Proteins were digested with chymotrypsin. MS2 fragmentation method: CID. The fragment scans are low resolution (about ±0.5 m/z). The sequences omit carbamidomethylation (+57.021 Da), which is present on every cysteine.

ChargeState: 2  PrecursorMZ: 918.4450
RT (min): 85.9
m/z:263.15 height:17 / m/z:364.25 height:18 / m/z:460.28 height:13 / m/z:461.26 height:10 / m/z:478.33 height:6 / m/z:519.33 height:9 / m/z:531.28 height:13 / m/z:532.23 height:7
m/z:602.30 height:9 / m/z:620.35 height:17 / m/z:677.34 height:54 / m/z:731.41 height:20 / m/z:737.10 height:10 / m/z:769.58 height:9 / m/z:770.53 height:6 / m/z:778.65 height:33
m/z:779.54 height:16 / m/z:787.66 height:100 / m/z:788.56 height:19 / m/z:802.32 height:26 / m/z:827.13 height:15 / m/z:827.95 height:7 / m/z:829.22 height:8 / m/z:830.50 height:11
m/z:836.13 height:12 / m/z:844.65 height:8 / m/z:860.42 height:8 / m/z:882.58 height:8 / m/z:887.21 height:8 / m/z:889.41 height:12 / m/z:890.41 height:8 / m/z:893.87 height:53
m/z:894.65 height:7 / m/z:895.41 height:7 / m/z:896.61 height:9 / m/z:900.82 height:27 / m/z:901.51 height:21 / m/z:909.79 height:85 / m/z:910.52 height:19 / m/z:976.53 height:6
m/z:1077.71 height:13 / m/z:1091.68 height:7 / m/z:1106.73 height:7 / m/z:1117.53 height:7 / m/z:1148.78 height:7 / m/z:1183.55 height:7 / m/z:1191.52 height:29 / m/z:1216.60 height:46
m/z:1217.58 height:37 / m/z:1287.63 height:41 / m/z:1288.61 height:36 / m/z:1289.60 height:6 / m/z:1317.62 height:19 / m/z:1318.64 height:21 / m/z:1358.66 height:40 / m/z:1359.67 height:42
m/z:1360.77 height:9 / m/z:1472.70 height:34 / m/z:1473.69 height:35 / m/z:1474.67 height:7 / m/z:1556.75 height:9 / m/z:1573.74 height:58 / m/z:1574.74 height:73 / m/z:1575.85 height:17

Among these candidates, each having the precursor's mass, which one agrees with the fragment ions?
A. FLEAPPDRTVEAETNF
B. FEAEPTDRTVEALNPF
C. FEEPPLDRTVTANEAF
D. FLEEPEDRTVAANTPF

Answer: D
Counting the matched b and y ions gives 9 for A, 7 for B, 3 for C and 21 for D.

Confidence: almost certain
Identified fragments: 263.15 y2, 364.25 y3, 478.33 y4, 620.35 y6, 976.53 y9, 1091.68 y10, 1317.62 y12, 519.33 b4, 860.42 b7, 1117.53 b9, 1216.60 b10, 1287.63 b11, 1358.66 b12, 1472.70 b13, 737.10 b13 2+, 1573.74 b14, 460.28 y4-H2O, 531.28 y5-H2O, 602.30 y6-H2O, 802.32 y8-H2O, 1556.75 b14-NH3, 836.13 b15 2+ or y15-H2O 2+, 909.79 precursor-H2O 2+, 1217.58 b10 iso1, 1288.61 b11 iso1, 1359.67 b12 iso1, 1473.69 b13 iso1